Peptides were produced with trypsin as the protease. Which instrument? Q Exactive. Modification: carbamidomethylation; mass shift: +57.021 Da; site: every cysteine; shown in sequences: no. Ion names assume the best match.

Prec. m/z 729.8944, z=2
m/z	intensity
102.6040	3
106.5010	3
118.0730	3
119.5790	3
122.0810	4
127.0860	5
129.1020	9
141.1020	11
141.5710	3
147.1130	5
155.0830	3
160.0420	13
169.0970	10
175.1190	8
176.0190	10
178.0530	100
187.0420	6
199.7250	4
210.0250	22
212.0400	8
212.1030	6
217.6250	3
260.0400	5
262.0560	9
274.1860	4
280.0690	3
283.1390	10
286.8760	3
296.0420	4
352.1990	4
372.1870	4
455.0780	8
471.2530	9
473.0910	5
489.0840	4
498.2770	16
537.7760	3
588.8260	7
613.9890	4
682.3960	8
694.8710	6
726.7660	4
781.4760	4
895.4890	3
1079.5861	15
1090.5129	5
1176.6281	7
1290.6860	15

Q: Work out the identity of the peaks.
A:
| m/z | ion |
|---|---|
| 175.1190 | y(1) +R |
| 274.1860 | y(2) +V |
| 498.2770 | y(4) +SH |
| 682.3960 | y(6) +AI |
| 1079.5861 | y(10) |
| 588.8260 | y(11)++ +P |
| 1290.6860 | y(13) +GG |
| 169.0970 | b(2) +AP |
| 283.1390 | b(4) +GG |
| 141.1020 | a(2) |
| 212.1030 | PGG internal |
| 372.1870 | SNVA internal |

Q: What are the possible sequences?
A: APGGPPSNVAISHVR (99%)

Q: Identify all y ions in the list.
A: y1, y2, y4, y6, y10, y11 and y13.